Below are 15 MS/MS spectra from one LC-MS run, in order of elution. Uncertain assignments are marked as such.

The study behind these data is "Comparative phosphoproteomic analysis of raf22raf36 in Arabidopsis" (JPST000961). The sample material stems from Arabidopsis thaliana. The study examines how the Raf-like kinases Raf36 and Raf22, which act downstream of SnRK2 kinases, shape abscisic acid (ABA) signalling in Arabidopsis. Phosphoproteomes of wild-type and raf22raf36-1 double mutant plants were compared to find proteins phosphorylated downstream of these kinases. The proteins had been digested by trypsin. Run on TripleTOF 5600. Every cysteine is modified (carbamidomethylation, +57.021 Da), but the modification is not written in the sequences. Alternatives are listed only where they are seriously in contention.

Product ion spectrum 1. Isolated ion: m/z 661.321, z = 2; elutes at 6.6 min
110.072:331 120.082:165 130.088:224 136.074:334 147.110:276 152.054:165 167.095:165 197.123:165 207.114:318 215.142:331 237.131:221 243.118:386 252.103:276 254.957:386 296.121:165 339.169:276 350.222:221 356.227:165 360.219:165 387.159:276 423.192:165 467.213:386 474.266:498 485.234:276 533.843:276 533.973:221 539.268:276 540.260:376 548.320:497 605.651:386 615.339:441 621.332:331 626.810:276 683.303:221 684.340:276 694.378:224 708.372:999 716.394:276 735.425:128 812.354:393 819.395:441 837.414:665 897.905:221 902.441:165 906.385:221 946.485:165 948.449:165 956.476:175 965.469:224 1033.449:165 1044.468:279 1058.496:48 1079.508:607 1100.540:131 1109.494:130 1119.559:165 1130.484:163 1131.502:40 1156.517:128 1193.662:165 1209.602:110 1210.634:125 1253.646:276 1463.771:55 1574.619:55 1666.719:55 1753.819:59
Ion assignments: y1 (147.110); y3 (360.219); y4 (474.266); y5 (621.332); y6 (708.372); y7 (837.414); y8 (965.469); y9 (1079.508); y9^2 (540.260); b4 (485.234); y1-NH3 (130.088); y7-H2O (819.395); y8-NH3 (948.449); b3-H2O (339.169); b4-H2O (467.213); b6-H2O (683.303); a2 (215.142); immonium F (120.082)
Interpretation: EINQESFNNVK (confident, 99%)
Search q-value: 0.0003

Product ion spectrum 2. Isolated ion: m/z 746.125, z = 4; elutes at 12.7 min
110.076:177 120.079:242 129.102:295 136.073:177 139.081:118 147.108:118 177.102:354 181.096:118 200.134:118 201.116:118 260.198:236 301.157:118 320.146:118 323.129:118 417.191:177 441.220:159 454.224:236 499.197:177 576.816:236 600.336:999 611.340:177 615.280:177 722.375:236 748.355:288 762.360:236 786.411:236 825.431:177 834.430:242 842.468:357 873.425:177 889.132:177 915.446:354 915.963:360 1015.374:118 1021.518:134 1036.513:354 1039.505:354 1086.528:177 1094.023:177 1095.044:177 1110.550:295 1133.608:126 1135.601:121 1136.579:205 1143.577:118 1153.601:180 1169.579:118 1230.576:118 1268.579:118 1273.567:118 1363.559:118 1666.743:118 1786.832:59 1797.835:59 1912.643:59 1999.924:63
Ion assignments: y1 (147.108); y2 (260.198); y6 (600.336); y7 (786.411); y8 (873.425); y9 (1036.513); y10 (1135.601); y16^2 (915.446); y18 (1999.924); y21^3 (762.360); b10 (1039.505); b11^2 (576.816); b23^2 (1268.579); y1-H2O (129.102); y15-NH3^2 (825.431); b10-H2O (1021.518); a2 (177.102); int PGGEI (454.224); immonium F (120.079); immonium Y (136.073)
Interpretation: GFNLQHVADGLYGSHLHVYSWPGGEIK (fairly confident, 90%)
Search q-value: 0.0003

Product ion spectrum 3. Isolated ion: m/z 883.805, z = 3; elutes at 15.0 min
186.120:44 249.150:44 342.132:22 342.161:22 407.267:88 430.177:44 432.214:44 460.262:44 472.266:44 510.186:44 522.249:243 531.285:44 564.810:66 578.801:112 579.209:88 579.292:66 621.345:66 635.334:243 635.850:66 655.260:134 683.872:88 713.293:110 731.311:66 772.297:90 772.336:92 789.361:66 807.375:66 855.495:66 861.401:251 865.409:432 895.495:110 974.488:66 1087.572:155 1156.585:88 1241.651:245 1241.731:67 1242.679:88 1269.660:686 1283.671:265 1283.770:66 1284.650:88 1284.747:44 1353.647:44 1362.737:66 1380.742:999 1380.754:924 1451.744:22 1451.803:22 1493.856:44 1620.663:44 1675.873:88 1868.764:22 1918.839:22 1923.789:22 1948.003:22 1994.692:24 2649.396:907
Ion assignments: y3 (432.214); y4 (531.285); y7 (861.401); y8 (974.488); y9 (1087.572); y11 (1283.671); y12 (1380.754); y13 (1493.856); b6 (772.336); b9^2 (522.249); b10 (1156.585); b10^2 (578.801); b11 (1269.660); b11^2 (635.334); b12^2 (683.872); b15 (1675.873); y12-H2O (1362.737); a11 (1241.651); p (2649.396); int LPPV (407.267)
Interpretation: ERDAHYLTGLLPPVILSQDVQER (fairly confident, 90%)
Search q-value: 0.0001

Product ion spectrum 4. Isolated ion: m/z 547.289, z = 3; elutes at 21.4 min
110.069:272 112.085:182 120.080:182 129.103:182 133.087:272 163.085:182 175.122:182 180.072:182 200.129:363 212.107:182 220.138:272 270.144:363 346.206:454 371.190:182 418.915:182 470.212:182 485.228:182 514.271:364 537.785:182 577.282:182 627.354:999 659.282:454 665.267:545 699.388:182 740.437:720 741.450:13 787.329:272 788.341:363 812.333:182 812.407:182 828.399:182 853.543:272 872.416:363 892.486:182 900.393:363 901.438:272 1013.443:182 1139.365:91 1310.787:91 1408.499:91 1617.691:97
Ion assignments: y1 (175.122); y4 (514.271); y5 (627.354); y6 (740.437); y7 (853.543); b6 (659.282); b7 (787.329); b8 (900.393); a8 (872.416); immonium R-NH3 (112.085); y6 isotope (741.450)
Interpretation: DRNGTDQILLQNPR (fairly confident, 90%)
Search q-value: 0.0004

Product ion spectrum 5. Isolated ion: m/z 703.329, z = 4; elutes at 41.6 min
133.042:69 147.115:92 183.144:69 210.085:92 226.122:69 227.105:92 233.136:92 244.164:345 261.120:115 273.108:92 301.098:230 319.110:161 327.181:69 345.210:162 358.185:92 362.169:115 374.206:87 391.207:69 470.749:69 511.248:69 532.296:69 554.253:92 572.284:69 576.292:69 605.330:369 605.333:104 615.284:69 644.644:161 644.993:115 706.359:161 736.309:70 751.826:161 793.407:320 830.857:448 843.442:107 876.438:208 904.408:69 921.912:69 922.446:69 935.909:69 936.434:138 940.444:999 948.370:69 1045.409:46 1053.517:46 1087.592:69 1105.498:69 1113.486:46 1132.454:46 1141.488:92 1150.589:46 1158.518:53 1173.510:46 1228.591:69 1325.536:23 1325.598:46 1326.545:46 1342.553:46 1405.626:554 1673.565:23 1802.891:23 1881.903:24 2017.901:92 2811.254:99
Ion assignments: y1 (147.115); y2 (244.164); y3 (345.210); y5 (605.330); y6 (706.359); y7 (793.407); y8 (940.444); y9 (1053.517); y10 (1150.589); b3 (319.110); b15^2 (830.857); b15^3 (554.253); b17^2 (935.909); b18 (2017.901); y8-CH4SO (876.438); y8-H2O (922.446); y16-NH3^2 (921.912); b3-H2O (301.098); int PY (261.120); int TPY (362.169); immonium C(cam) (133.042)
Interpretation: GTCPALIHTHDNDNNPLM[Oxidation]STPYTPK (fairly confident, 90%)
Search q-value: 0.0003

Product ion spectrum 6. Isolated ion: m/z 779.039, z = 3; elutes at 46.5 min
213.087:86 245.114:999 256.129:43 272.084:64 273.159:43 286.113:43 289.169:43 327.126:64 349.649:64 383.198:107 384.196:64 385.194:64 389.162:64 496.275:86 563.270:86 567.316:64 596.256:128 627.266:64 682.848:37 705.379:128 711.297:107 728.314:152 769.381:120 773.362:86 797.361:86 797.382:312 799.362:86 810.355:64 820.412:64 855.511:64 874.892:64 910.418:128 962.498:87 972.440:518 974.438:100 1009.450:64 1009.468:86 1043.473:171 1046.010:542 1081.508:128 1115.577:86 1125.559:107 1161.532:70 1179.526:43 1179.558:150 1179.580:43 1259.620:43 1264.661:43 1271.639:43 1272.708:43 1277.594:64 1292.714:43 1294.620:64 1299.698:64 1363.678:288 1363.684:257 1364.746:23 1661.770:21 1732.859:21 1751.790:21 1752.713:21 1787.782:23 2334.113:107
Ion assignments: y2 (245.114); y9 (972.440); y10 (1043.473); b5 (627.266); b6^2 (349.649); b7 (797.382); b9 (1009.450); b11 (1179.558); b13 (1363.678); b20^2 (1046.010); y21-NH3^2 (1081.508); b5-CH4SO (563.270); b11-H2O (1161.532); b13-CH4SO (1299.698); a7 (769.381); p-NH3^3 (773.362); int PD (213.087); int PGT (256.129); int AVPD (383.198); int PDLGL (496.275); int PDLGLA (567.316)
Interpretation: RM[Oxidation]HGEAVPDLGLAPGTQETNPE (fairly confident, 90%)
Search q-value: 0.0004

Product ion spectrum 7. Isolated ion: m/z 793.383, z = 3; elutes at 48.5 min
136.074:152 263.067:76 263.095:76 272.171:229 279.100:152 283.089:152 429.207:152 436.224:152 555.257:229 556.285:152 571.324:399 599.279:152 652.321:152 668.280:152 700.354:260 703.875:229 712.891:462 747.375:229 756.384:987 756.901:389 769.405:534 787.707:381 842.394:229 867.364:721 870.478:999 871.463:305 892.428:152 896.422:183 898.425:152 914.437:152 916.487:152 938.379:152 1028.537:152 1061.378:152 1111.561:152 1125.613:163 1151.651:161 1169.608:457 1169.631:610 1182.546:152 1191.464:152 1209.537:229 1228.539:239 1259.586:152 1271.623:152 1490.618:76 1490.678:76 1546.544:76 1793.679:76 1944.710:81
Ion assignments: y2 (272.171); y5 (571.324); y8 (870.478); y11 (1169.608); y14^2 (712.891); y15^2 (756.384); b8 (867.364); b12 (1209.537); y11-H2O (1151.651); y14-H2O^2 (703.875); y15-H2O^2 (747.375); y19-H2O^2 (916.487); b6-H3PO4 (599.279); b8-H3PO4 (769.405); b12-H3PO4 (1111.561); b12-H2O (1191.464); b15-H2O (1490.678); p-NH3^3 (787.707)
Interpretation: S[Phospho]LTM[Oxidation]PAAVSPGTPTTPTTPTTPR (leaning, 65%) / SLT[Phospho]M[Oxidation]PAAVSPGTPTTPTTPTTPR (doubtful, 20%) / SLTM[Oxidation]PAAVS[Phospho]PGTPTTPTTPTTPR (doubtful, 5%)
Positional isomers that this scan does not fully resolve.

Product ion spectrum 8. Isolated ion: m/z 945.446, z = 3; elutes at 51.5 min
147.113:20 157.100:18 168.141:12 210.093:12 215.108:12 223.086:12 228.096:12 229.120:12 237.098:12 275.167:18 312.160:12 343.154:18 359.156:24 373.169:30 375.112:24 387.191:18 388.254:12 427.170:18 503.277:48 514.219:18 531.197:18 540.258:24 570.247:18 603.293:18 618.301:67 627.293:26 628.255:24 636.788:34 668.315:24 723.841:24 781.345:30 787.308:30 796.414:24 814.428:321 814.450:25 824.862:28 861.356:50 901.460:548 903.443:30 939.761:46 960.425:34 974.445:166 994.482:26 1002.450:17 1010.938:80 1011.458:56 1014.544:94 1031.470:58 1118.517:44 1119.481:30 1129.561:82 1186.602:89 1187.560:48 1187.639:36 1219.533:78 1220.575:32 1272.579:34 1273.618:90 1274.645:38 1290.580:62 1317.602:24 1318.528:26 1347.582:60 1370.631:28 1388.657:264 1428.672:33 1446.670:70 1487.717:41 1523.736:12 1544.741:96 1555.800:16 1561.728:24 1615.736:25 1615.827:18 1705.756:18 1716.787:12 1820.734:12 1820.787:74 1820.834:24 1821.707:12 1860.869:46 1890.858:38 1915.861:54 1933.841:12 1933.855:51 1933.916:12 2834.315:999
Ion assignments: y1 (147.113); y2 (275.167); y3 (388.254); y4 (503.277); y5 (618.301); y7 (814.428); y8 (901.460); y9 (1014.544); y10 (1129.561); y11 (1186.602); y12 (1273.618); y13 (1388.657); y14 (1487.717); y15 (1544.741); y16 (1615.736); y17 (1716.787); y19 (1860.869); b3 (387.191); b8 (861.356); b9 (974.445); b10 (1031.470); b11 (1118.517); b12 (1219.533); b13 (1290.580); b14 (1347.582); b15 (1446.670); b15^2 (723.841); b16 (1561.728); b16^2 (781.345); b17^2 (824.862); b18 (1705.756); b19 (1820.787); b20 (1933.855); b21^2 (1010.938); y7-H2O (796.414); y13-H2O (1370.631); b7-NH3 (787.308); b13-H2O (1272.579); b13-H2O^2 (636.788); b15-H2O (1428.672); b20-H2O (1915.861); b21-NH3^2 (1002.450); p-NH3^3 (939.761); p (2834.315); int GV (157.100); int DI (229.120); int PVD (312.160); int GVDS (359.156); int SGDI (373.169); int DSGD (375.112); int PVDDI (540.258); int PVDDIQ (668.315)
Interpretation: KEETDSNGIGSTAGVDSGDISPVDDIQK (confident, 99%)
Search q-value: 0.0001

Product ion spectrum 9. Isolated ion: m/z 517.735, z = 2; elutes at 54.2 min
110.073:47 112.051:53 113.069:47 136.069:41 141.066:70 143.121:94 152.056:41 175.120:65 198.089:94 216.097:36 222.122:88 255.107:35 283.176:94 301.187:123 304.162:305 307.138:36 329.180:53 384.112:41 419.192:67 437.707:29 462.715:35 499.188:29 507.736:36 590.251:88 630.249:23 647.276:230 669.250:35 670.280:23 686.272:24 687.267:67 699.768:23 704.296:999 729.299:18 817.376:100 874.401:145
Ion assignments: y1 (175.120)
Interpretation: Y[Phospho]SGGMKRR (doubtful, 30%) / YS[Phospho]GGMKRR (doubtful, 30%) / other (tentative, 40%)
Positional isomers that this scan does not fully resolve.

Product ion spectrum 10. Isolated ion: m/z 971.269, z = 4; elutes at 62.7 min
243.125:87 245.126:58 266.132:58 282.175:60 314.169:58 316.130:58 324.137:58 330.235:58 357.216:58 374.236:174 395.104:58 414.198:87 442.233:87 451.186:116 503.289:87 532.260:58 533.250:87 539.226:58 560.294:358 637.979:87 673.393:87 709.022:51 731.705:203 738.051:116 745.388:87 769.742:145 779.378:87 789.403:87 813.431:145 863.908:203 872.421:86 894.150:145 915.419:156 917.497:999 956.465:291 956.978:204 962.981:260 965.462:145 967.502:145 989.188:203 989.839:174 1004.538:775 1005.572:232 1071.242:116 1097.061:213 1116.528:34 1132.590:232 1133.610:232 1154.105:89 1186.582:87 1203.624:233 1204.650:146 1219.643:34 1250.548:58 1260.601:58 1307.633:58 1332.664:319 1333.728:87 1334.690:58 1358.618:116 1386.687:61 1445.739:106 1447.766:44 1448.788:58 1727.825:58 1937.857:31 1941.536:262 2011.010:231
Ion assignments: y3 (374.236); y4 (503.289); y5 (560.294); y6 (673.393); y8 (917.497); y9 (1004.538); y10 (1132.590); y11 (1203.624); y12 (1332.664); y13 (1445.739); b14^2 (779.378); b16^2 (872.421); b18^2 (956.465); b18^3 (637.979); b19 (2011.010); b28^3 (989.188); y3-NH3 (357.216); y11-NH3 (1186.582); b5-H2O (532.260); b5-NH3 (533.250); b7-NH3 (745.388); b16-NH3^2 (863.908); b21-H2O^2 (1097.061); b22-NH3^2 (1154.105); p^2 (1941.536); int PF (245.126); int LEA (314.169); int IGEN (414.198); int LEAQ (442.233); b18^2 isotope (956.978); y10 isotope (1133.610)
Interpretation: QGHNIVLISNHQSEADPAVISLLLEAQSPFIGENIK (fairly confident, 90%)
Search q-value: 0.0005

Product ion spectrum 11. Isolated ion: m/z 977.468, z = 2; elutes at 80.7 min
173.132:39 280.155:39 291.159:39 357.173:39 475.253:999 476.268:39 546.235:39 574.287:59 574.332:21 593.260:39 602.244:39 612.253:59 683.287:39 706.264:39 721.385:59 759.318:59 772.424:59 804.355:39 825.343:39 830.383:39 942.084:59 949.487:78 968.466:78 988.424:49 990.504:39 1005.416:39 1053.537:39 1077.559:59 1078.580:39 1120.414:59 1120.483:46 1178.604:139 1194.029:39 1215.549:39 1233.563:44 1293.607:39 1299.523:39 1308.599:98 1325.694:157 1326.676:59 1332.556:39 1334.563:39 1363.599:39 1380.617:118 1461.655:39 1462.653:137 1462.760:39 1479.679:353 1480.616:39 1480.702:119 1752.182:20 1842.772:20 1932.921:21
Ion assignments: y3 (291.159); y5 (475.253); y6 (574.332); y7 (721.385); y9 (949.487); y10 (1077.559); y11 (1178.604); y12 (1325.694); b9 (1005.416); b10 (1120.483); b11 (1233.563); b12 (1380.617); b13 (1479.679); y12-NH3 (1308.599); b6-NH3 (612.253); b7-NH3 (759.318); b9-NH3 (988.424); b11-H2O (1215.549); b12-NH3 (1363.599); b13-H2O (1461.655); b13-NH3 (1462.653); p-H2O^2 (968.466); int QDL (357.173); y10 isotope (1078.580); y12 isotope (1326.676); b13 isotope (1480.702)
Interpretation: GNSNQQFTQDLFVPSSGK (confident, 99%)
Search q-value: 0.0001

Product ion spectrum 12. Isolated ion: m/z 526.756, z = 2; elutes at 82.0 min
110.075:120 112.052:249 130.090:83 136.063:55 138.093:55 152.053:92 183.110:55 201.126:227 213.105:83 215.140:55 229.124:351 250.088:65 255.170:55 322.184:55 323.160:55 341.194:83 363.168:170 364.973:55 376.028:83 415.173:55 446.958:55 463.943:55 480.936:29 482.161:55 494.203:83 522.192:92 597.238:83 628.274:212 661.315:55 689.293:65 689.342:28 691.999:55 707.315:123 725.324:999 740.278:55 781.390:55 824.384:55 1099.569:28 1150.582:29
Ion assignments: y3 (341.194); y6 (628.274); y7 (725.324); y7^2 (363.168); y8 (824.384); b2 (229.124); y1-NH3 (130.090); y7-H2O (707.315); a2 (201.126); int PGDDH (522.192); immonium H (110.075)
Interpretation: DLVPGDDHGK (fairly confident, 90%)
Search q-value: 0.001

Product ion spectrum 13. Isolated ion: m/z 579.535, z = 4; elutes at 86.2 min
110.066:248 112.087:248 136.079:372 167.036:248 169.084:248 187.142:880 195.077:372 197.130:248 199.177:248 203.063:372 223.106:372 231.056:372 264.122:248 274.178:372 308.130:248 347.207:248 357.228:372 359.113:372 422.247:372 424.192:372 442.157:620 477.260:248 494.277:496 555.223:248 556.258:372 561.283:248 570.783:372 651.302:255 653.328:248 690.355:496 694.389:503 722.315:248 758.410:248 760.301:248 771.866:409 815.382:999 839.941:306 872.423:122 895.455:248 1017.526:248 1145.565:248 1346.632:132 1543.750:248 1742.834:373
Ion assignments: y2 (274.178); y6 (758.410); y7 (895.455); y12^2 (690.355); y13^2 (771.866); y14^2 (815.382); y15 (1742.834); b2 (231.056); b3 (359.113); y4-CH4SO (494.277); y6-CH4SO (694.389); y10-CH4SO (1145.565); y11-NH3^2 (653.328); b4-H2O (442.157); b5-H2O (555.223); a2 (203.063); int LLSY (477.260); immonium R-NH3 (112.087)
Interpretation: DDQTLLSYGLQADHTVHM[Oxidation]VR (fairly confident, 90%)
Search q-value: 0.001

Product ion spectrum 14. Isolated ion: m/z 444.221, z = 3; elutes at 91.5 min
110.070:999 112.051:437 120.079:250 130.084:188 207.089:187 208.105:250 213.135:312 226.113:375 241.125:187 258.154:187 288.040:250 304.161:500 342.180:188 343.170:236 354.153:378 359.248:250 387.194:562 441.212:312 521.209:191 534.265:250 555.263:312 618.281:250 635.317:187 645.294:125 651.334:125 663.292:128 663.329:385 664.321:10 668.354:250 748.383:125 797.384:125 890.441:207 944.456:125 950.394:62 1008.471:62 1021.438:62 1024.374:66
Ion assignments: y2 (304.161); y3 (441.212); y4 (555.263); y5 (668.354); y6 (797.384); y7 (944.456); b2 (258.154); b3 (387.194); b4 (534.265); b5 (663.292); b7 (890.441); y5-NH3 (651.334); b2-NH3 (241.125); b5-H2O (645.294); a5 (635.317); immonium H (110.070); immonium F (120.079)
Interpretation: RTEFELNHER (confident, 99%)
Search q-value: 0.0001

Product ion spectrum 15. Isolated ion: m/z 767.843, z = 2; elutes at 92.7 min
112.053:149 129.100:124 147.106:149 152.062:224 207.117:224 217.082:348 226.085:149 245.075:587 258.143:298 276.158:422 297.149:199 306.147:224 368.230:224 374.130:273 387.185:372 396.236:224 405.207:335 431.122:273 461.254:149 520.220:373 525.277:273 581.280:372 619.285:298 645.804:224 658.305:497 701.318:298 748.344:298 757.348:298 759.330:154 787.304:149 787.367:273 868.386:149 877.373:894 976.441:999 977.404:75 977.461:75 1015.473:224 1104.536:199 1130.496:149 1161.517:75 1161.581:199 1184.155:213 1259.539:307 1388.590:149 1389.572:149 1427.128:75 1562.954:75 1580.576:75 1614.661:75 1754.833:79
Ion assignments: y2 (276.158); y3 (405.207); y4 (520.220); y5 (619.285); y6 (748.344); y7 (877.373); y8 (976.441); y9 (1104.536); y10 (1161.581); y10^2 (581.280); y11^2 (645.804); b2 (245.075); b3 (374.130); b6 (658.305); b7 (787.367); b9 (1015.473); b10 (1130.496); b11 (1259.539); b12 (1388.590); y1-H2O (129.100); y2-H2O (258.143); y3-H2O (387.185); y12-H2O^2 (701.318); a2 (217.082); p-NH3^2 (759.330); b12 isotope (1389.572)
Interpretation: DEEGKVEEVDEEK (confident, 99%)
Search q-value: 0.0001